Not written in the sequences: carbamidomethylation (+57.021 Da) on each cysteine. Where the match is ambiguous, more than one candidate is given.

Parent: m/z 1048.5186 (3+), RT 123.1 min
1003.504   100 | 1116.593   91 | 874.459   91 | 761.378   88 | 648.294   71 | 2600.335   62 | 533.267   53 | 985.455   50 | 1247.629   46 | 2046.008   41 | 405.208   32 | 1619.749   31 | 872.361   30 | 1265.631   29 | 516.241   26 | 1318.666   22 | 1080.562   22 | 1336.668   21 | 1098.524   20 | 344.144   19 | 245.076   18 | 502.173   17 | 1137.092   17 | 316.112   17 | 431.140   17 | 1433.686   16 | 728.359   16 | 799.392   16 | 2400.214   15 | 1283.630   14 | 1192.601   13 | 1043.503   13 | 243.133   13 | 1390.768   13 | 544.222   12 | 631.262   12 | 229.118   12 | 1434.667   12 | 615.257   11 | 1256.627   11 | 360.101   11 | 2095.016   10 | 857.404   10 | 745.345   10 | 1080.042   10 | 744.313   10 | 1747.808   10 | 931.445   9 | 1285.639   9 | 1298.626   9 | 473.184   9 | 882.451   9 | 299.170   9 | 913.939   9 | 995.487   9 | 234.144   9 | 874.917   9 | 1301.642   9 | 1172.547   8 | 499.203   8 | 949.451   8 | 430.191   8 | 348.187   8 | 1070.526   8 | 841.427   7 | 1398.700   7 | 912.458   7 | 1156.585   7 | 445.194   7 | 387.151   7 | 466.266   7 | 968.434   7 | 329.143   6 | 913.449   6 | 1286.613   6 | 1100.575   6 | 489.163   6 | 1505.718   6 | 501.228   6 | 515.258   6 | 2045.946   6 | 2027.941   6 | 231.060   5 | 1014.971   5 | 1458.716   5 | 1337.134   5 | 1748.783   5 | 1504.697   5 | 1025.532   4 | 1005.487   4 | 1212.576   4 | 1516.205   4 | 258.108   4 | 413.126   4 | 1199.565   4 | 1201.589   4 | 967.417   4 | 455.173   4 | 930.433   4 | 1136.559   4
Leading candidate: LDDEAAEQLLGGAIKDADAMLEIIDQGNSK
Estimated confidence: 99%
PTMs: none
Molecular formula: C132H219N35O51S
Calculated mass: 3142.5340 Da
Intensity explained: 73%
Bonds covered: 24 of 29
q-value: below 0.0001
Protein: 3'(2'),5'-bisphosphate nucleotidase (SMACR_00652, A0A8S8ZY43)
Precursor neutral mass: 3142.534 Da
Residues the ladder does not order: L1-D2, I14-K15, D16-A17, S29-K30
Annotated peaks: {"y9": 1003.504, "y10": 1116.593, "y8": 874.459, "y7": 761.378, "y6": 648.294, "y25": 2600.335, "y5": 533.267, "b9": 985.455, "y11": 1247.629, "y20": 2046.008, "y4": 405.208, "y15": 1619.749, "b8": 872.361, "y5-NH3": 516.241, "y12": 1318.666, "b10": 1098.524, "b3": 344.144, "int DE": 245.076, "int DEA": 316.112, "int DDEA": 431.140, "y13": 1433.686, "y23": 2400.214, "b13": 1283.630, "int LE": 243.133, "b5": 544.222, "y6-NH3": 631.262, "b2": 229.118, "b6": 615.257, "y24-NH3++": 1256.627, "int DDE": 360.101, "y21++": 1080.042, "b7": 744.313, "b4": 473.184, "int LGGA": 299.170, "y2": 234.144, "y12-NH3": 1301.642, "int KDAD": 430.191, "y3": 348.187, "b27++": 1398.700, "a4": 445.194, "int DEAA": 387.151, "b9-NH3": 968.434, "int AEQ": 329.143, "b18++": 913.449, "y5-H2O": 515.258, "b20": 2027.941, "int DD": 231.060, "b20-H2O++": 1005.487, "b12": 1212.576, "int EQ": 258.108, "b4-H2O": 455.173}

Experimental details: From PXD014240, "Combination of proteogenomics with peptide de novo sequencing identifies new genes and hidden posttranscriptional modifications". Biological source: Sordaria macrospora. Conditions of this sample: strain: R19027 (wild type); genotype: wild type; genome: PRJNA391581; material: mycelium; time: 7 days; medium: BMM liquid medium; method: trypsin digestion, pH 8. Digested with trypsin.